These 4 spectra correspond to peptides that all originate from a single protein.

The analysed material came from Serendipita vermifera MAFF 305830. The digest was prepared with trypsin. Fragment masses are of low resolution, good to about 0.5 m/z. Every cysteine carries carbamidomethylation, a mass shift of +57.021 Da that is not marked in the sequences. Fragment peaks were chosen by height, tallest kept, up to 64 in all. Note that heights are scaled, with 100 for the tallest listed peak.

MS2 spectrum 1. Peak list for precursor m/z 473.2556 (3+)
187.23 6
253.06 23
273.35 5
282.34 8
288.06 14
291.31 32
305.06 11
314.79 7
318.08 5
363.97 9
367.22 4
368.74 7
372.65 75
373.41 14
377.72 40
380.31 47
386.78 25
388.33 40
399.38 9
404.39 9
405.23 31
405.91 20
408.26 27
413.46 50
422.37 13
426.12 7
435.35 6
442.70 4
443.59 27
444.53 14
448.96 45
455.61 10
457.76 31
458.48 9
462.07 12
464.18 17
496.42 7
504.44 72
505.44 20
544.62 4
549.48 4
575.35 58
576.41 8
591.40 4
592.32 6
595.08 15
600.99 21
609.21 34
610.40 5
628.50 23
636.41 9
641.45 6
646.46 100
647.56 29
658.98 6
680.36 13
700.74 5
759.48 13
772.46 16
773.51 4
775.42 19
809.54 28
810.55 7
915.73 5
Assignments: 367.22 (b3); 377.72 (b6-H2O²⁺); 386.78 (b6²⁺); 405.23 (y7²⁺); 413.46 (b7-H2O²⁺); 422.37 (b7²⁺); 448.96 (b8-H2O²⁺); 457.76 (b8²⁺); 462.07 (y8²⁺); 496.42 (b4); 504.44 (y4); 505.44 (y4+i); 575.35 (y5); 576.41 (y5+i); 591.40 (b5-H2O); 592.32 (b5-NH3); 595.08 (y10²⁺); 609.21 (b5); 610.40 (b5+i); 636.41 (b11²⁺); 646.46 (y6); 647.56 (y6+i); 658.98 (y11²⁺); 772.46 (b6); 773.51 (b6+i); 809.54 (y7); 810.55 (y7+i)
Candidate sequences:
1. TQHEIYAAPFLK: 99%

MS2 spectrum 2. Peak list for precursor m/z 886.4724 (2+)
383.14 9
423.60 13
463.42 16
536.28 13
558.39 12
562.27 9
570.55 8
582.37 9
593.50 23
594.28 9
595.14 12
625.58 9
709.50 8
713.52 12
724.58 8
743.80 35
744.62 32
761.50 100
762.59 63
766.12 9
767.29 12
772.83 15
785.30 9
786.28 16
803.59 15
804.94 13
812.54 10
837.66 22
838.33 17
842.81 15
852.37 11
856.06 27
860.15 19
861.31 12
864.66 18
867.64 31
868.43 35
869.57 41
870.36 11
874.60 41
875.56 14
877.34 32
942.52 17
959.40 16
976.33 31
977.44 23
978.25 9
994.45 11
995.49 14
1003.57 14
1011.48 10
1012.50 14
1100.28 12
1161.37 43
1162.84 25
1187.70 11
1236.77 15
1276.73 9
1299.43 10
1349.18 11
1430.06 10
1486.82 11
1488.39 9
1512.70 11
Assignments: 383.14 (b4); 536.28 (y4); 743.80 (y13²⁺); 761.50 (y6); 762.59 (y6+i); 874.60 (y7); 875.56 (y7+i); 877.34 (precursor-H2O²⁺); 994.45 (b10-NH3); 1003.57 (y8); 1011.48 (b10); 1161.37 (y10); 1236.77 (b12); 1276.73 (y11); 1486.82 (y13); 1512.70 (b14)
Candidate sequences:
1. NNGPLDGTEIPQLYLK: 99%

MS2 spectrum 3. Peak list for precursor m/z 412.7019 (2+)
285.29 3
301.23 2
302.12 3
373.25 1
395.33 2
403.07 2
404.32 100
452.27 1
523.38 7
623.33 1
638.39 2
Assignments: 302.12 (b2); 373.25 (b3); 523.38 (y5); 638.39 (y6)
Candidate sequences:
1. WDAAYAK: 98%

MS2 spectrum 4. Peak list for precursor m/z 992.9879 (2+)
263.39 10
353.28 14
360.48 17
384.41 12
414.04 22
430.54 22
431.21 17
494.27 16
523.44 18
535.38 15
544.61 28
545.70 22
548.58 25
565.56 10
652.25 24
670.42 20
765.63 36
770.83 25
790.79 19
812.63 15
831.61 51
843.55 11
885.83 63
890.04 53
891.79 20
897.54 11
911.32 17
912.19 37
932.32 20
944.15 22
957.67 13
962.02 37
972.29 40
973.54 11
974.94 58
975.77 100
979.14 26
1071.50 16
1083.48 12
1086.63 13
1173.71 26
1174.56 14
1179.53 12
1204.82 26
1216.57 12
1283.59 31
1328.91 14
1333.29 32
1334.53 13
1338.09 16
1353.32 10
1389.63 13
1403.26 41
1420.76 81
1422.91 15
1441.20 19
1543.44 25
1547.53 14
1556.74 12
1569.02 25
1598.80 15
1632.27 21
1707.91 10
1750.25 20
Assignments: 384.41 (b4-H2O); 430.54 (y4); 565.56 (b5); 652.25 (b6); 885.83 (y8); 972.29 (y9); 1083.48 (b10-NH3); 1086.63 (y10); 1173.71 (y11); 1174.56 (y11+i); 1420.76 (y13); 1707.91 (b16-H2O)
Candidate sequences:
1. VSNTYSCSNSDLLNGLLK: 99%

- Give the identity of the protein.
  beta-glucosidase (M408DRAFT_18815, A0A0C3BQT7).

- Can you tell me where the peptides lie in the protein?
  WDAAYAK (41-47), TQHEIYAAPFLK (211-222), VSNTYSCSNSDLLNGLLK (238-255), NNGPLDGTEIPQLYLK (664-679).

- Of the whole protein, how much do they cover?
  Sequence coverage: 53/753 residues, 7%.